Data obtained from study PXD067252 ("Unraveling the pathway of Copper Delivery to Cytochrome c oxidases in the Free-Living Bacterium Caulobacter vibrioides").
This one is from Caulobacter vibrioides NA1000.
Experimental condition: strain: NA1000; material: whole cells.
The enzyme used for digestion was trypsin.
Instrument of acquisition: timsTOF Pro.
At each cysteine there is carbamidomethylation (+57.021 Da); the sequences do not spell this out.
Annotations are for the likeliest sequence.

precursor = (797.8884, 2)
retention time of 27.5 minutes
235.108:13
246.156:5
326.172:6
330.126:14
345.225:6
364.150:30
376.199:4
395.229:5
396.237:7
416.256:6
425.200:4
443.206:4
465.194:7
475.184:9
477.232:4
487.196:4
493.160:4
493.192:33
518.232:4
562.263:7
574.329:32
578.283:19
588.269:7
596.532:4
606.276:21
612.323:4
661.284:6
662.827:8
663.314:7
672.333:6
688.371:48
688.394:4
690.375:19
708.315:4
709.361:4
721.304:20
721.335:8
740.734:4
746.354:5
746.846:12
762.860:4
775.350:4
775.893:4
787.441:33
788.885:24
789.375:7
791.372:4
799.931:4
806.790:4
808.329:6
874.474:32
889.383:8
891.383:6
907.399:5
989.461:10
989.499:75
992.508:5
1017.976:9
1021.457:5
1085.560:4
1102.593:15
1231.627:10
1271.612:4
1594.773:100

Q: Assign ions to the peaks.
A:
| m/z | ion |
|---|---|
| 246.156 | y2 |
| 345.225 | y3 |
| 416.256 | y4 |
| 574.329 | y6 |
| 688.371 | y7 |
| 787.441 | y8 |
| 874.474 | y9 |
| 989.499 | y10 |
| 1102.593 | y11 |
| 1231.627 | y12 |
| 235.108 | b2 |
| 364.150 | b3 |
| 493.192 | b4 |
| 606.276 | b5 |
| 721.304 | b6 |
| 808.329 | b7 |
| 907.399 | b8 |
| 1021.457 | b9 |
| 1085.560 | y11-NH3 |
| 475.184 | b4-H2O |
| 588.269 | b5-H2O |
| 889.383 | b8-H2O |
| 465.194 | a4 |
| 578.283 | a5 |
| 788.885 | p-H2O++ |
| 789.375 | p-NH3++ |
| 1594.773 | p |

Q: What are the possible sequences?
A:
1) YAEEIDSVNGTAVAR [very strong]

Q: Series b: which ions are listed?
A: b2, b3, b4, b5, b6, b7, b8 and b9.

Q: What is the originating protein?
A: Glucose / sorbosone dehydrogenase (CCNA_01575, A0A0H3C7S1), residues 140 to 154.